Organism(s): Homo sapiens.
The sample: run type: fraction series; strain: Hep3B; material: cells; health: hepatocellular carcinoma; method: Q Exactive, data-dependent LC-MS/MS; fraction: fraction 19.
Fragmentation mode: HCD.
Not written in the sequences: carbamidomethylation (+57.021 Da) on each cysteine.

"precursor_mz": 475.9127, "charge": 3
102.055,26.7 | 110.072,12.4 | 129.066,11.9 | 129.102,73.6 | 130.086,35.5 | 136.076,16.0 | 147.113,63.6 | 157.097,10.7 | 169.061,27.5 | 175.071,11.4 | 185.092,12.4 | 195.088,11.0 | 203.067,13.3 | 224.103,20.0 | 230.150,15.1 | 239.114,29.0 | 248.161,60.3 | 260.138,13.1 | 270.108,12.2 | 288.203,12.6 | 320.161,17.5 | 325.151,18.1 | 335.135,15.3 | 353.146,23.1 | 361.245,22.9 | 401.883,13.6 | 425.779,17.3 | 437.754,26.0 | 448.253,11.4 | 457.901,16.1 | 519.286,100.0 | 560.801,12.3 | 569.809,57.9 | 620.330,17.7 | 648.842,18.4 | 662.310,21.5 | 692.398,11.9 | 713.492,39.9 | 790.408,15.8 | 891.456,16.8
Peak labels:
147.113,y1
248.161,y2
361.245,y3
437.754,y7++
519.286,y8++
569.809,y9++
620.330,y10++
648.842,y11++
129.102,y1-H2O
130.086,y1-NH3
230.150,y2-H2O
560.801,y9-H2O++
169.061,b2-H2O
270.108,b3-H2O
102.055,a1
136.076,imm. Y
Peptide call: EGTTYRDELLTK - confident
Formula: C61H100N16O23
Intensity explained: 60%
Protein: AP-3 complex subunit delta-1 (AP3D1, O14617)
Protein positions: 388-399